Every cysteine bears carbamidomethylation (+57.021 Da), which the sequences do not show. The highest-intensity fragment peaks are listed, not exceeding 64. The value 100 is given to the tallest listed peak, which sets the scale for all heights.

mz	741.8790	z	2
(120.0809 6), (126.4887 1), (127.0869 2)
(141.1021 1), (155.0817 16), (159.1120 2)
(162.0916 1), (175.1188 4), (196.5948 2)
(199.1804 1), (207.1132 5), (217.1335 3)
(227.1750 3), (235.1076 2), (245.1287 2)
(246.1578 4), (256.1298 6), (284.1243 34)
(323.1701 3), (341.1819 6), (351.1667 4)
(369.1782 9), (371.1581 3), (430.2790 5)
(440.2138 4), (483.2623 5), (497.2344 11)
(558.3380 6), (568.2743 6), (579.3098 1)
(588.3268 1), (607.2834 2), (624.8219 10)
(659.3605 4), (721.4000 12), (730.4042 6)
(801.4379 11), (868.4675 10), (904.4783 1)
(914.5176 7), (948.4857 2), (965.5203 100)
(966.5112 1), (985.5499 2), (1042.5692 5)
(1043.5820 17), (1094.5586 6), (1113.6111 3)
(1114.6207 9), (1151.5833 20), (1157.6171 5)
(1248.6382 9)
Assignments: 175.1188 (y1 +R), 246.1578 (y2 +A), 430.2790 (y4 +AI), 558.3380 (y5 +Q), 721.4000 (y6 +Y), 868.4675 (y7 +F), 965.5203 (y8 +P), 483.2623 (y8²⁺), 1094.5586 (y9 +E), 1151.5833 (y10 +G), 1248.6382 (y11 +P), 624.8219 (y11²⁺), 235.1076 (b2 +FS), 948.4857 (y8-NH3), 207.1132 (a2), 127.0869 (internal PG-CO), 155.0817 (internal PG), 217.1335 (internal PF-CO), 245.1287 (internal PF), 284.1243 (internal PGE), 371.1581 (internal SPGE), 607.2834 (internal PFYQA), 120.0809 (imm F)
Best candidate: FSPGEPFYQAIAR (prob. 90%)
PTMs: none | Monoisotopic mass: 1481.7303 Da | Cleavages seen: 10 of 12 | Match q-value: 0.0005 | Protein match: Sterol 24-C-methyltransferase (SMACR_01214, A0A8S8ZPV5) | Location: 106-118 | Order not shown by the fragments: F1-S2, A10-I11

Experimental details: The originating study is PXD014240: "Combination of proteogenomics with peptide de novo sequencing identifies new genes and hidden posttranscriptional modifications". The origin of the sample is Sordaria macrospora. Sample details: strain: R19027 (wild type); genotype: wild type; genome: PRJNA391581; material: mycelium; time: 7 days; medium: BMM liquid medium; method: trypsin digestion, pH 8. Protease: trypsin.